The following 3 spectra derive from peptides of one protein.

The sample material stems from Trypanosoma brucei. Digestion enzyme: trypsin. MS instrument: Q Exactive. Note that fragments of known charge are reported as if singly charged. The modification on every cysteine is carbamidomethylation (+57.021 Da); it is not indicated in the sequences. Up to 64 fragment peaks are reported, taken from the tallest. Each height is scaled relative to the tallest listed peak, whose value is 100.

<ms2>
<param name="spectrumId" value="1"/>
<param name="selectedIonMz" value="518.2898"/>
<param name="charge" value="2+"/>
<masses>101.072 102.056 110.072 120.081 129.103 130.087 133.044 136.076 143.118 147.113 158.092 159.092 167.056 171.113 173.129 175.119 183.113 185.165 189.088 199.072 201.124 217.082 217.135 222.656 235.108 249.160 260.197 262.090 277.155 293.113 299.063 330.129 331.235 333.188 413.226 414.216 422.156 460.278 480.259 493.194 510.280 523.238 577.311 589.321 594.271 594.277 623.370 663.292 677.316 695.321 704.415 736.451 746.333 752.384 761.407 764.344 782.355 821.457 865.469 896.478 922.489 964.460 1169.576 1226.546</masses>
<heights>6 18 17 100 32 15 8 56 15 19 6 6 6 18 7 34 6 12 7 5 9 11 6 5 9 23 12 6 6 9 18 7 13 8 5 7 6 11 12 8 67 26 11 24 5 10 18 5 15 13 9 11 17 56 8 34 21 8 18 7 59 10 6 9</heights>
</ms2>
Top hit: LGLYEEALK (secure)
Labelled peaks: y1 at 147.113 | y2 at 260.197 | y3 at 331.235 | y4 at 460.278 | y5 at 589.321 | y6 at 752.384 | y7 at 865.469 | y8 at 922.489 | b2 at 171.113 | y1-H2O at 129.103 | y1-NH3 at 130.087 | a2 at 143.118 | int EEA at 330.129 | int YEE at 422.156 | int YEEA at 493.194 | immonium E at 102.056 | immonium Y at 136.076

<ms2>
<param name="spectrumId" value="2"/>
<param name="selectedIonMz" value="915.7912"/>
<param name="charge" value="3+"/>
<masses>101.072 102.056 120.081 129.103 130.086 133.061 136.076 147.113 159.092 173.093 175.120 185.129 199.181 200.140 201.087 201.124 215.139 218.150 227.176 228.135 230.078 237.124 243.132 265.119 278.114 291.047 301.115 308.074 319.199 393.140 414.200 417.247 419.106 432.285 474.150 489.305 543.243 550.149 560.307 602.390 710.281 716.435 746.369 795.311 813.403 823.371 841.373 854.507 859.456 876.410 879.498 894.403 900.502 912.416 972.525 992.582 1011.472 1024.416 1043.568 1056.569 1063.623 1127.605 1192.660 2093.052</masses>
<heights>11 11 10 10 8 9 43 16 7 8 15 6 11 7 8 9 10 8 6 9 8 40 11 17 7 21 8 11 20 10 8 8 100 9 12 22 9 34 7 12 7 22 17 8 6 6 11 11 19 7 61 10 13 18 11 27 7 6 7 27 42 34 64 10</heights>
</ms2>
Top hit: TYYNDALAVEADNIEAIYNLGLTAK (secure)
Labelled peaks: y1 at 147.113 | y2 at 218.150 | y3 at 319.199 | y4 at 432.285 | y5 at 489.305 | y6 at 602.390 | y7 at 716.435 | y8 at 879.498 | y9 at 992.582 | y10 at 1063.623 | y11 at 1192.660 | b2 at 265.119 | b7 at 841.373 | b8 at 912.416 | b9 at 1011.472 | y1-H2O at 129.103 | y1-NH3 at 130.086 | y2-H2O at 200.140 | y2-NH3 at 201.124 | b6-H2O at 710.281 | b7-H2O at 823.371 | b8-H2O at 894.403 | a2 at 237.124 | int TA at 173.093 | int AL at 185.129 | int EA at 201.087 | int LT at 215.139 | int NI at 228.135 | int ND at 230.078 | int YN at 278.114 | int NDA at 301.115 | int YND at 393.140 | int NDAL at 414.200 | immonium E at 102.056 | immonium Y at 136.076

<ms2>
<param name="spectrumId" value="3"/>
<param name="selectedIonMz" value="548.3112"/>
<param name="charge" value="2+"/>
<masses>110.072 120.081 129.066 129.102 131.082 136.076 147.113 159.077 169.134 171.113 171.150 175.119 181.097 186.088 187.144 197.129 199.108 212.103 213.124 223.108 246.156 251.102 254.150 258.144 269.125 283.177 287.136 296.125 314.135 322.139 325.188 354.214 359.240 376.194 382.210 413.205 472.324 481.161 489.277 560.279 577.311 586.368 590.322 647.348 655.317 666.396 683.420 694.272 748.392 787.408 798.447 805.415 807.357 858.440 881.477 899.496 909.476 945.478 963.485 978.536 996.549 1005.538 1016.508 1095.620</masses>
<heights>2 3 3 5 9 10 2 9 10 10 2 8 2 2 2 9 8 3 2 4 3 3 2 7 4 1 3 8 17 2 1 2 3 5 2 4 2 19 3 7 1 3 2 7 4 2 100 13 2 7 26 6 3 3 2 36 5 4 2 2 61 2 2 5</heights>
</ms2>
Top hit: VPTDPNILAR (secure)
Labelled peaks: y1 at 175.119 | y2 at 246.156 | y3 at 359.240 | y4 at 472.324 | y5 at 586.368 | y6 at 683.420 | y7 at 798.447 | y8 at 899.496 | y9 at 996.549 | b2 at 197.129 | b4 at 413.205 | y6-NH3 at 666.396 | y8-H2O at 881.477 | y9-H2O at 978.536 | a2 at 169.134 | p at 1095.620 | int PT-CO at 171.113 | int PT-H2O at 181.097 | int PT at 199.108 | int PN at 212.103 | int PTD-H2O at 296.125 | int PTD at 314.135 | int PNI at 325.188

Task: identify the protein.
Intraflagellar transport protein IFT88, putative (Tb11.55.0006, Q386Y0).

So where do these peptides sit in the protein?
TYYNDALAVEADNIEAIYNLGLTAK (506-530), LGLYEEALK (532-540), VPTDPNILAR (581-590).

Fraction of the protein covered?
Of the 800 residues in the protein, the peptides cover 44, or 6%.